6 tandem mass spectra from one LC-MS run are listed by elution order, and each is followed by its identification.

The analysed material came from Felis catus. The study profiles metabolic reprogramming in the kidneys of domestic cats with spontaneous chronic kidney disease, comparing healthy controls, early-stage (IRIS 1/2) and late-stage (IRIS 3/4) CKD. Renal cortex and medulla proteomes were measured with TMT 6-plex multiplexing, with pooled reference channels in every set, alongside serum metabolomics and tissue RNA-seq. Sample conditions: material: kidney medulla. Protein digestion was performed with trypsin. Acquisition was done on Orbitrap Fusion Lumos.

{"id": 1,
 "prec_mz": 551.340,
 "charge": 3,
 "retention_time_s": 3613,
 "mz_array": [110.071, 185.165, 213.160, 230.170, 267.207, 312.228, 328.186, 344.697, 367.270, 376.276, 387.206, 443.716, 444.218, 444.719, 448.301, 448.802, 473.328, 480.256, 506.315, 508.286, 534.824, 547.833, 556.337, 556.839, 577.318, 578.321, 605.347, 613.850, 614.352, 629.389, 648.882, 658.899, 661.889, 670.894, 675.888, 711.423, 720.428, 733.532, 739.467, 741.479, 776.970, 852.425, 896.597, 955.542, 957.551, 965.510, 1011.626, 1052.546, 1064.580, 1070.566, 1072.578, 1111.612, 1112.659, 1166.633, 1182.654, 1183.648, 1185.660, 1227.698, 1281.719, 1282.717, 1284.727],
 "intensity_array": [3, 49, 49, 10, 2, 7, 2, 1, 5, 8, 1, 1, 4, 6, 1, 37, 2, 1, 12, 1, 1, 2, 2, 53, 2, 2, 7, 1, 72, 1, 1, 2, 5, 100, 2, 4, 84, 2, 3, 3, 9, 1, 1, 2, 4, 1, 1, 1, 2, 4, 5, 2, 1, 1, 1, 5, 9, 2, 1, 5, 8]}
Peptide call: VLVLDTDYK(+229.16)K(+229.16) (prob. 0.99)
Matched intensity: 84%
Cleavages seen: 9 of 9
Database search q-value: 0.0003
Neutral mass: 1650.998 Da
Peak identities:
670.894	y7(2+)
720.428	y8(2+)
614.352	y6(2+)
556.839	y5(2+)
185.165	a2
213.160	b2
448.802	y3(2+)
506.315	y4(2+)
230.170	cleaved tag
776.970	y9(2+)
376.276	y1
312.228	b3
605.347	y6-H2O(2+)
367.270	y2(2+)
661.889	y7-H2O(2+)
711.423	y8-H2O(2+)
547.833	y5-H2O(2+)
733.532	y2
328.186	internal VLD
1227.698	y6
1011.626	y4
896.597	y3

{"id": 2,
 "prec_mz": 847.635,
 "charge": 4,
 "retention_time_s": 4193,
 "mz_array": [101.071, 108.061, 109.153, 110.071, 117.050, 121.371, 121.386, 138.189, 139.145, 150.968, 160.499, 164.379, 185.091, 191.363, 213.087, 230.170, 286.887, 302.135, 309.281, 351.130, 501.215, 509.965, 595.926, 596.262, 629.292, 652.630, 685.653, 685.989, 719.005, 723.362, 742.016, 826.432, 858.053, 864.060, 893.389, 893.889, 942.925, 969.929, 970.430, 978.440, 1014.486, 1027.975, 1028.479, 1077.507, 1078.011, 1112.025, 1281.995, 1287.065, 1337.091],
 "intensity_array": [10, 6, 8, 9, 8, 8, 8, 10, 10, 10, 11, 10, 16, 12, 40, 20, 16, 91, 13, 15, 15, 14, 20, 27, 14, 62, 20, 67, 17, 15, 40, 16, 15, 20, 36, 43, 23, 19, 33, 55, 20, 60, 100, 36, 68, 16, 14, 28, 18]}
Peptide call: (+229.16)-SWGYHNC(+57.02)NHREDVAVVC(+57.02)EEQQSGLPDA via the M+1 peak (prob. 0.90)
Matched intensity: 66%
Cleavages seen: 8 of 26
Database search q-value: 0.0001
Neutral mass: 3386.511 Da (M+1 peak)
Peak identities:
1028.479	b15(2+) M+1
302.135	y3
1078.011	b16(2+) M+1
685.989	b15(3+) M+1
652.630	b14(3+)
1027.975	b15(2+)
978.440	b14(2+)
893.889	b12(2+) M+1
1077.507	b16(2+)
893.389	b12(2+)
970.430	b14-NH3(2+) M+1
596.262	b12(3+) M+1
942.925	b13(2+)
230.170	cleaved tag
595.926	b12(3+)
685.653	b15(3+)
969.929	b14-NH3(2+)
858.053	b19(3+)
723.362	b4
101.071	Q immonium
110.071	H immonium

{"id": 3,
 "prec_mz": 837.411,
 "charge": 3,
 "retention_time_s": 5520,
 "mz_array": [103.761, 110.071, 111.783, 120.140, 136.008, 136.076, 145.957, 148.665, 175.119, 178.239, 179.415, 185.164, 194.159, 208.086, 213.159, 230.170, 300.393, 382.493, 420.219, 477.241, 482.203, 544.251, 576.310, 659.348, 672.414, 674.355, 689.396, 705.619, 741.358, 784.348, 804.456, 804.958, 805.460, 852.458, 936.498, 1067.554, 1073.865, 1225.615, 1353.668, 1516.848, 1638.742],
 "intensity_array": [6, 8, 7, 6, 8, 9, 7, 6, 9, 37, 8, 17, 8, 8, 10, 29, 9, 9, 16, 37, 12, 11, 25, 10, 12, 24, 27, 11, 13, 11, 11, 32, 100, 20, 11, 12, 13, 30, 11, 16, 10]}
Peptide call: (+229.16)-GC(+57.02)NPGPMTLQGTNTYLVGTGSR (prob. 0.90)
Matched intensity: 33%
Cleavages seen: 9 of 21
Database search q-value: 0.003
Neutral mass: 2509.211 Da
Peptide ends: one end was not made by the enzyme
Peak identities:
477.241	y5
1225.615	y12
230.170	cleaved tag
689.396	y7
576.310	y6
852.458	y8
420.219	y4
1067.554	y10
1353.668	y13
175.119	y1
136.076	Y immonium

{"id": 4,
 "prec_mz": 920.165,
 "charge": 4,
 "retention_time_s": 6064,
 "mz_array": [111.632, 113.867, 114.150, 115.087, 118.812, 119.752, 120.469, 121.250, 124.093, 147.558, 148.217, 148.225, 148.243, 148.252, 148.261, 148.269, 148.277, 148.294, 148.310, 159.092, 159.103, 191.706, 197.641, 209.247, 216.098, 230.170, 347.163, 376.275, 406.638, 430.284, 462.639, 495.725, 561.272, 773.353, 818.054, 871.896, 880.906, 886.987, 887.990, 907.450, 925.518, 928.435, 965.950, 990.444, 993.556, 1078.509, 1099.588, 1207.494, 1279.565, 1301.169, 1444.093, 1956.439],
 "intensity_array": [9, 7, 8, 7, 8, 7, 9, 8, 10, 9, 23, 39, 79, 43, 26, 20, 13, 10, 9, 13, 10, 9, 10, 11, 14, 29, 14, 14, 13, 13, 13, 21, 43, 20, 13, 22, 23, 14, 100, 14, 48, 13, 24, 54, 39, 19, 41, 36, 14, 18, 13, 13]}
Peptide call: (+229.16)-LSPYGC(+57.02)C(+57.02)PDGHTVSLGPQWQGC(+57.02)PGASC(+57.02)QQSR via the M+1 peak (prob. 0.90)
Matched intensity: 28%
Cleavages seen: 8 of 30
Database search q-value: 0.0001
Neutral mass: 3676.631 Da (M+1 peak)
Peak identities:
990.444	y9
1207.494	y11
230.170	cleaved tag
965.950	b16(2+)
880.906	b14(2+)
871.896	b14-H2O(2+)
495.725	y9(2+)
1078.509	b18(2+)
216.098	internal GAS
907.450	b6
1279.565	b9
928.435	b15-H2O(2+)
159.092	W immonium
430.284	b2

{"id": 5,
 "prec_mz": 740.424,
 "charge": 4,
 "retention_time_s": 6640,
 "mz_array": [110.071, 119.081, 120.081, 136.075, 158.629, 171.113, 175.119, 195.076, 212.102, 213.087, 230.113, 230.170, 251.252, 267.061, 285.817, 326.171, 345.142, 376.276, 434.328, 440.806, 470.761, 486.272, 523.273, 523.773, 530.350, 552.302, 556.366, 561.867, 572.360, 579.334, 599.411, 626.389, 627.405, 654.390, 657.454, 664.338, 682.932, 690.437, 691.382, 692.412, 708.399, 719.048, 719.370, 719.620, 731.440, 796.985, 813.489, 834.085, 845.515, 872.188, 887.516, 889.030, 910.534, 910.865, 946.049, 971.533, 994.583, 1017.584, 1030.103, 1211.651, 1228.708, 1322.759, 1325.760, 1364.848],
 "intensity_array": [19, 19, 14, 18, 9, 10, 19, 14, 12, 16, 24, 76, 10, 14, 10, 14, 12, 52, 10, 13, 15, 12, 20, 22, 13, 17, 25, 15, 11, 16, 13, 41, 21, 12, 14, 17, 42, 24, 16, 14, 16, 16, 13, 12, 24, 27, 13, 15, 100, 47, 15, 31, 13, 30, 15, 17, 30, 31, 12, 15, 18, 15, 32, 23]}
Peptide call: TQDPTK(+229.16)APNSPDILEIEFK(+229.16)K(+229.16) (prob. 0.99)
Matched intensity: 57%
Cleavages seen: 13 of 19
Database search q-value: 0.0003
Neutral mass: 2957.667 Da
Peak identities:
845.515	y10(2+)
230.170	cleaved tag
376.276	y1
872.188	y17(3+)
682.932	y7(2+)
626.389	y6(2+)
889.030	y11(2+)
910.865	y18(3+) M+1
994.583	y13(2+)
796.985	y9(2+)
556.366	internal PTK(+229.16)
230.113	b2
1364.848	y7
627.405	internal PTK(+229.16)A
971.533	b7
213.087	b2-NH3
561.867	y5(2+)
946.049	y12(2+)
326.171	internal PDI
120.081	F immonium
910.534	y18(3+)
530.350	internal TK(+229.16)A
440.806	y3(2+)
654.390	y17(4+)
486.272	b7(2+)
345.142	b3
212.102	b2-H2O
1030.103	y14(2+)

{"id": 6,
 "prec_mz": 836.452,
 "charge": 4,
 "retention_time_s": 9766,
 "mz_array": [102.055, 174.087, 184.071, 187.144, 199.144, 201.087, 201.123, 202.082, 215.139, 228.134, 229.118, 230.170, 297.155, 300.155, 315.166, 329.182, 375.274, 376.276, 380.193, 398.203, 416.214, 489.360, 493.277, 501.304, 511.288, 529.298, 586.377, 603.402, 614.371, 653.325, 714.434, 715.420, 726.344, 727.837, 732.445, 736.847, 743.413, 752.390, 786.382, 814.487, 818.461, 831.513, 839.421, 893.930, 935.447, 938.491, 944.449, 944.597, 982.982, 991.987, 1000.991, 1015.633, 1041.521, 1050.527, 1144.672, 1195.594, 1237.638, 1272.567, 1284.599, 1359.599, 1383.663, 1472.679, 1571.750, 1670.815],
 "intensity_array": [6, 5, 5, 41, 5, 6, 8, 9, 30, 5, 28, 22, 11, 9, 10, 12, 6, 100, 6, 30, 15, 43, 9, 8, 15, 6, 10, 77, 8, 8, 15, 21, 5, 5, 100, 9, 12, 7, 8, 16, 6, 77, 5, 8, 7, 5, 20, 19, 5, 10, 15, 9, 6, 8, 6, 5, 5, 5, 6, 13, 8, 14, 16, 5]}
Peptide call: TLNSISTSTDAASVVHSTDLVVEAIVENLK(+229.16) (prob. 0.99)
Matched intensity: 82%
Cleavages seen: 15 of 29
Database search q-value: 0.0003
Neutral mass: 3341.779 Da
Peak identities:
732.445	y4
376.276	y1
831.513	y5
603.402	y3
489.360	y2
187.144	a2
398.203	b4-H2O
215.139	b2
229.118	internal DL
230.170	cleaved tag
715.420	y4-NH3
944.449	b19(2+)
944.597	y6
814.487	y5-NH3
714.434	y4-H2O
1000.991	b20(2+)
511.288	b5-H2O
416.214	b4
329.182	b3
297.155	internal LNS-H2O
991.987	b20-H2O(2+)
586.377	y3-NH3
315.166	internal LNS
202.082	internal NS
300.155	internal VEA
1015.633	y7
1050.527	b21(2+)
501.304	a5
201.123	internal SI
935.447	b19-H2O(2+)
1144.672	y8
1041.521	b21-H2O(2+)
201.087	internal EA
529.298	b5
102.055	E immonium
199.144	internal VV
184.071	internal NS-H2O
228.134	internal LN
174.087	internal NS-CO